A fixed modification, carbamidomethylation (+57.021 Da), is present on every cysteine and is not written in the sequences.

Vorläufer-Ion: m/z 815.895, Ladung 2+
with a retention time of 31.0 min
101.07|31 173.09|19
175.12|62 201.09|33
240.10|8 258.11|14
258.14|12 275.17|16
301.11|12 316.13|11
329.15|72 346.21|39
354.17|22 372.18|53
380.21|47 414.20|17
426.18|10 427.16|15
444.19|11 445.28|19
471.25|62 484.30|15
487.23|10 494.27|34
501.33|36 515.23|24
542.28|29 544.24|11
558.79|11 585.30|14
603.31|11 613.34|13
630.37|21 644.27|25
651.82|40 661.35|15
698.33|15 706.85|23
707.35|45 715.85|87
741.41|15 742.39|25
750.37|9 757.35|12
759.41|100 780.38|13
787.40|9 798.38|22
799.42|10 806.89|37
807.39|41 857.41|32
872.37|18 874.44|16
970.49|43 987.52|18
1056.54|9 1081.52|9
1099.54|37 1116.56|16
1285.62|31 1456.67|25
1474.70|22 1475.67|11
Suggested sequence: AEQWELDEEGIRR
Assignment confidence: 0.99
Molecular formula: C69H107N21O25
Explained intensity: 73%
Backbone bonds with an ion: 10 of 12
Explained peaks: 759.41 y(6), 715.85 y(11)(2+), 329.15 b(3), 175.12 y(1), 380.21 y(6)(2+), 707.35 y(11)-17(2+), 970.49 y(8)-17, 807.39 p-17(2+), 651.82 y(10)(2+), 1099.54 y(9)-17, 806.89 p-18(2+), 501.33 y(4), 494.27 y(8)(2+), 201.09 b(2), 857.41 y(7)-17, 101.07 Imm-Q, 1285.62 y(10)-17, 1456.67 b(12), 742.39 y(6)-17, 644.27 b(5), 515.23 b(4), 706.85 y(11)-18(2+), 630.37 y(5), 173.09 a(2), 987.52 y(8), 872.37 b(7), 874.44 y(7), 1116.56 y(9), 741.41 y(6)-18, 484.30 y(4)-17, 258.11 EQ internal, 613.34 y(5)-17, 780.38 y(12)(2+), 757.35 b(6), 444.19 EQW internal, 316.13 WE internal, 558.79 y(9)(2+), 544.24 WELD internal, 487.23 a(4), 426.18 EQW-18 internal, 240.10 EQ-18 internal

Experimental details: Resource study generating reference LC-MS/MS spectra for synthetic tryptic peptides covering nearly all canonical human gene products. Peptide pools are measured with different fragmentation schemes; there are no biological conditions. Sample conditions: run type: standard. For these spectra the fragmentation method was HCD. The sample consists of synthetic peptides.